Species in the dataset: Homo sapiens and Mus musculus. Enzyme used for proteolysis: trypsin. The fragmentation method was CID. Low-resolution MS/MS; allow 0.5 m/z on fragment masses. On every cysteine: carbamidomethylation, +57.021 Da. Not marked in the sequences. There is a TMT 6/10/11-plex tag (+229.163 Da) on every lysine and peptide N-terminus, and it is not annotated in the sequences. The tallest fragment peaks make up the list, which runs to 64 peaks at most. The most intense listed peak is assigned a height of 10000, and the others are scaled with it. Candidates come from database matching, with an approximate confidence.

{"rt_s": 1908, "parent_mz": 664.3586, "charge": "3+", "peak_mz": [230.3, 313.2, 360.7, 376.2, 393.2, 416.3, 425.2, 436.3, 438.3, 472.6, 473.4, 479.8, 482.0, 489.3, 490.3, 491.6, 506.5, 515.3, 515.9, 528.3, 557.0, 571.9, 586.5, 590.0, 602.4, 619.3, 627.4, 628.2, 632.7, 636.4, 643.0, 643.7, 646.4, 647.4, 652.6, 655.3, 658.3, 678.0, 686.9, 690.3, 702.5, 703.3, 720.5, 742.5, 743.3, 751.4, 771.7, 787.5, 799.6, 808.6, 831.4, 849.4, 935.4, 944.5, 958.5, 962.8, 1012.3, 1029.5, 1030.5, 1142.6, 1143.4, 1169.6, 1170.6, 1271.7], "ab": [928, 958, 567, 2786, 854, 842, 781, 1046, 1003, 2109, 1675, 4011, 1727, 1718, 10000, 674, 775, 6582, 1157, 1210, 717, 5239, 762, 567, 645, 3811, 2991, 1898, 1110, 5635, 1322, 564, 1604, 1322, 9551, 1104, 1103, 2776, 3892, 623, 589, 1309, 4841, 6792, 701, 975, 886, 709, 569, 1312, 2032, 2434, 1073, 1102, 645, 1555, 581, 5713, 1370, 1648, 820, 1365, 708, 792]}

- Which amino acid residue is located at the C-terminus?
  Lysine, K.

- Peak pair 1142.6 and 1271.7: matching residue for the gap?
  The gap comes to 129.1. The residue that fits is glutamate (E), residue mass 129.0.

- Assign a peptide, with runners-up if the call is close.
  QGIVCNGALETENK
P(correct): 0.99
Other possibilities: nothing close

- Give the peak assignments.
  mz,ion
360.7,y4^2
376.2,y1
425.2,y5^2
479.8,b7^2
482.0,y6^2
490.3,y2
506.5,b8-H2O^2
515.3,b8^2
528.3,b3
571.9,b9^2
602.4,y3-NH3
619.3,y3
627.4,b4
636.4,b10^2
658.3,parent-H2O^3
678.0,b11-H2O^2
686.9,b11^2
702.5,y4-H2O
703.3,y4-NH3
720.5,y4
742.5,b12-H2O^2
751.4,b12^2
787.5,b5
808.6,b13^2 or y13-H2O^2
831.4,y5-H2O
849.4,y5
944.5,y6-H2O
958.5,b7
1029.5,b8
1030.5,b8 M+1
1142.6,b9
1271.7,b10

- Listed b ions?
  b3, b4, b5, b7, b8, b9, b10, b11 and b12.